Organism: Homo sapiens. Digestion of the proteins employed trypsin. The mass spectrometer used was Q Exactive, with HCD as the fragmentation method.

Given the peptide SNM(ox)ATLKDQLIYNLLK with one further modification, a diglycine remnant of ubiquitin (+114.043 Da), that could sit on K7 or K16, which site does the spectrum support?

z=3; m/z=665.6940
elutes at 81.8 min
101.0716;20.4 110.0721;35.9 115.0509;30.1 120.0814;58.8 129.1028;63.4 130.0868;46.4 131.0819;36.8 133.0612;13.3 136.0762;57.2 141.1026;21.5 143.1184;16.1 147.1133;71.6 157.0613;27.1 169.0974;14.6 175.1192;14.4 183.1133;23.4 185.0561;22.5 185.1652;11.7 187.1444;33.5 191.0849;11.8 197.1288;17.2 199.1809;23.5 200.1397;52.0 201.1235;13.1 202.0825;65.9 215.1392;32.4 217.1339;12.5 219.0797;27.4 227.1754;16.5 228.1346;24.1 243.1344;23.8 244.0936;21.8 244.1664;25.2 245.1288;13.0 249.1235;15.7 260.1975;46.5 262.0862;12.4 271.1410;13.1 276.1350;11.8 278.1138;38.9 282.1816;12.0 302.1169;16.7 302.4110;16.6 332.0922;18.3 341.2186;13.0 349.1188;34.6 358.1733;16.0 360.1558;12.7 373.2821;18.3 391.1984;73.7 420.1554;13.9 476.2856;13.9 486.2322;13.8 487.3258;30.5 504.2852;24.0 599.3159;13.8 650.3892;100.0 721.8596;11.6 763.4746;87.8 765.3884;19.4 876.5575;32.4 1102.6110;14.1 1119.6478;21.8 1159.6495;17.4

Answer: K7 (SNM(ox)ATLK(gg)DQLIYNLLK). y1+ at 147.1133, y5+ at 650.3892 and y6+ at 763.4746 will fit K7 but will not fit K16.

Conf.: 99%
Peak labels: imm Q (101.0716), y1-H2O+ (129.1028), y1-NH3+ (130.0868), imm Y (136.0762), y1+ (147.1133), b2-NH3+ (185.0561), y3++ (187.1444), internal-M(ox)A-CO (191.0849), internal-TL-H2O (197.1288), internal-LI-CO (199.1809), internal-NL-CO (200.1397), b2+ (202.0825), internal-TL (215.1392), internal-M(ox)A (219.0797), internal-LI (227.1754), internal-NL (228.1346), internal-DQ (244.0936), y4++ (244.1664), y2+ (260.1975), internal-NM(ox) (262.0862), internal-YN (278.1138), b3-NH3+ (332.0922), internal-NLL (341.2186), b3+ (349.1188), internal-K(gg)D (358.1733), y3+ (373.2821), internal-IYN (391.1984), b4+ (420.1554), internal-K(gg)DQ (486.2322), y4+ (487.3258), internal-LIYN (504.2852), internal-LK(gg)DQ (599.3159), y5+ (650.3892), y6+ (763.4746), y7+ (876.5575), y9-NH3+ (1102.6110), y9+ (1119.6478)